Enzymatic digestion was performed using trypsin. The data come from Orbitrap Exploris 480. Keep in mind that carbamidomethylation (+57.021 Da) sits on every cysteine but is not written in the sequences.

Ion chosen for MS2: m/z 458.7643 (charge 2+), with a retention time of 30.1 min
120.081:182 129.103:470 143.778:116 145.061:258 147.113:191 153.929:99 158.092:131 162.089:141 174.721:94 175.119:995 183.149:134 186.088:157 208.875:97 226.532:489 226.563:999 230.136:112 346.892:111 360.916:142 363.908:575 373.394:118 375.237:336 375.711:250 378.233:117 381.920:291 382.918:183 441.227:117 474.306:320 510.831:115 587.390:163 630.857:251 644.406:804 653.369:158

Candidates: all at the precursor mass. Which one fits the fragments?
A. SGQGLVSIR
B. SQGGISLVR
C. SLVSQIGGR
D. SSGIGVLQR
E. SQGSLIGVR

The answer is SGQGLVSIR, option A.

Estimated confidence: 99%
Annotated peaks:
175.119: y1+
375.237: y3+
474.306: y4+
587.390: y5+
644.406: y6+
145.061: b2+
158.092: y1-NH3+